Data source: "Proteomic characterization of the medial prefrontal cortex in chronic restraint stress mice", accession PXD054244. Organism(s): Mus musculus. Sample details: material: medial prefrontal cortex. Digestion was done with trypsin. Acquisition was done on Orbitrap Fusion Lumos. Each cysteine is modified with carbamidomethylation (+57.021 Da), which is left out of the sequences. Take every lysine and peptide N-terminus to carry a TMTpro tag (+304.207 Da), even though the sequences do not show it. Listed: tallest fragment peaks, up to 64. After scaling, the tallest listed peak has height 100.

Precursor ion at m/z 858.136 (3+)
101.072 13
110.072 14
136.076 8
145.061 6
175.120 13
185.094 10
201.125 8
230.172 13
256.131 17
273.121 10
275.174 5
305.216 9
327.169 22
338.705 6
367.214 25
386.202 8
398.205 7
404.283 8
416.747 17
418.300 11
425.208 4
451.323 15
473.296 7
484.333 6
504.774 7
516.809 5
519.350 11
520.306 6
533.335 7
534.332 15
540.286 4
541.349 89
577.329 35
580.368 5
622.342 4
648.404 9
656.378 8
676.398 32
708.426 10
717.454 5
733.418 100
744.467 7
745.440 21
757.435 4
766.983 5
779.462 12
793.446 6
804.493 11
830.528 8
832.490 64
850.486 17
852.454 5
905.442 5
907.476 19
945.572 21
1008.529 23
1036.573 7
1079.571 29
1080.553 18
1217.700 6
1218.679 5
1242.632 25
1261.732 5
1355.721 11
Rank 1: SGAGVGVLSGQLYATGGHDGPLVR 99%
Molecular formula: C106[13C]7H183N31[15N]2O35
Calculated mass: 2571.3730 Da
Cleavages seen: 16 of 23
Protein match: Kelch-like protein 3 (Klhl3, E0CZ16)
Location: 481-504
Protein's organism: Mus musculus
Precursor neutral mass: 2571.386 Da
Residues the ladder does not order: S1-A3, S9-Q11, P21-V23
Fragment annotation: 101.07: Imm-Q; 110.07: Imm-H; 136.08: Imm-Y; 145.06: internal SG; 175.12: y1; 201.13: internal LS; 273.12: internal SGQ; 305.22: whole tag; 484.33: y4; 504.77: y10²⁺; 520.31: b3; 540.29: y11²⁺; 541.35: y5; 577.33: b4; 648.40: a5; 656.38: y6; 676.40: b5; 733.42: b6; 793.45: y7; 804.49: a7; 832.49: b7; 852.45: prec-NH3³⁺; 907.48: y9; 945.57: b8; 1008.53: y10; 1079.57: y11; 1217.70: b11; 1242.63: y12; 1355.72: y13